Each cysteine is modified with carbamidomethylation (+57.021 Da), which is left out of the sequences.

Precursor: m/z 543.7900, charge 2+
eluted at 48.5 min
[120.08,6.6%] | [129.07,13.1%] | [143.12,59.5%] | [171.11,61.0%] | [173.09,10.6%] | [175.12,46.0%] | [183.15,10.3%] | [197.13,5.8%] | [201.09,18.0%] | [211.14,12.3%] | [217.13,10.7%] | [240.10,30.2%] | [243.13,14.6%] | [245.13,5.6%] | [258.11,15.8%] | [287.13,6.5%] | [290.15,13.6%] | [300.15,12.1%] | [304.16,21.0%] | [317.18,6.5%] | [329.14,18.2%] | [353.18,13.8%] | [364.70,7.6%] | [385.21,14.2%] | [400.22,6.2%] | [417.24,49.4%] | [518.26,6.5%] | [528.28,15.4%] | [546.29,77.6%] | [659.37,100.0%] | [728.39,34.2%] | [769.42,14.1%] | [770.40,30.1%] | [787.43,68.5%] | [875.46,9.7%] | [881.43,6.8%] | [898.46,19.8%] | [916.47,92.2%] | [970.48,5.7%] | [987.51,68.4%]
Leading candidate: VAEQLELER (confidence 90%)
Mods: none | Theoretical neutral mass: 1085.5717 Da | Intensity explained: 84% | From protein: CCR4-NOT transcription complex subunit 7 (CNOT7, Q9UIV1) | Protein positions: 212-220 | Organism: Homo sapiens
Assignments:
y1+: 175.12
y2+: 304.16
y3+: 417.24
y4+: 546.29
y5+: 659.37
y6+: 787.43
y7+: 916.47
y8+: 987.51
b2+: 171.11
b3+: 300.15
y2-NH3+: 287.13
y3-NH3+: 400.22
y4-H2O+: 528.28
y6-H2O+: 769.42
y6-NH3+: 770.40
y6-H2O++: 385.21
y7-H2O+: 898.46
y8-NH3+: 970.48
a2+: 143.12
internal AE-CO: 173.09
internal AE: 201.09
internal EQ-H2O: 240.10
internal LE: 243.13
internal EQ: 258.11
internal AEQ: 329.14

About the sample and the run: The analysed material came from Homo sapiens. Fragmentation was carried out by HCD.